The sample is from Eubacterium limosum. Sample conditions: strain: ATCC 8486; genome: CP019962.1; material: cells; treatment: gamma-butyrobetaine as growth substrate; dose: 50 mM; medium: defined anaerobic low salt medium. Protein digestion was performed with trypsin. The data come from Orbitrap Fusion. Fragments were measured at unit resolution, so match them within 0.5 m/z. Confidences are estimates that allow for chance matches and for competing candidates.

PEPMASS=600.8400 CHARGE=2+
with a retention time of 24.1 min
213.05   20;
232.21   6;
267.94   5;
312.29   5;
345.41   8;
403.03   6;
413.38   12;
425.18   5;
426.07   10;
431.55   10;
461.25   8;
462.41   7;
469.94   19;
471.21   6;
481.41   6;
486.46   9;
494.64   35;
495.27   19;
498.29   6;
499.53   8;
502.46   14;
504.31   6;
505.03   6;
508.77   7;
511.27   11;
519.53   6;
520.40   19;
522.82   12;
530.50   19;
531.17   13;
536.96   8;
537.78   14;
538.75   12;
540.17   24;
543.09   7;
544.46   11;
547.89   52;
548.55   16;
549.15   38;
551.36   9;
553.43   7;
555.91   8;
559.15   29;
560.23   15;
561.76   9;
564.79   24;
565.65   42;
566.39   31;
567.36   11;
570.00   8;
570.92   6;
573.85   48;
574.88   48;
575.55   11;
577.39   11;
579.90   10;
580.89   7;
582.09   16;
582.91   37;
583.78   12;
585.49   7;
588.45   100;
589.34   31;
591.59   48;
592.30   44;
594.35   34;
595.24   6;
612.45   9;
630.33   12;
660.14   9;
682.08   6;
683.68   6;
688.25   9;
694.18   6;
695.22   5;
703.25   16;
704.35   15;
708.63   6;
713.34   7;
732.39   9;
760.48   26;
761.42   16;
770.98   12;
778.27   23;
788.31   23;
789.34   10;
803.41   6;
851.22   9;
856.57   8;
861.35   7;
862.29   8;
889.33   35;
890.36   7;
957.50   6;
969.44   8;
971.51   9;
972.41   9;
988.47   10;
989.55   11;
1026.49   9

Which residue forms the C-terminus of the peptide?
It is arginine (R).

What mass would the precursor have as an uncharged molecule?
1199.665 Da, i.e. (m/z − 1.00728) × 2.

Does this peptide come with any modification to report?
No reportable modification.

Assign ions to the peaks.
788.31 -> y8+ | 889.33 -> y9+ +T | 988.47 -> y10+ +V | 494.64 -> y10++ | 551.36 -> y11++ +L | 213.05 -> b2+ +VL | 969.44 -> b10+ | 1026.49 -> b11+ +G | 713.34 -> y7-H2O+ | 591.59 -> precursor-H2O++ | 789.34 -> y8+ 13C | 890.36 -> y9+ 13C

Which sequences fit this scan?
VLVTGSNGQLGR (99%)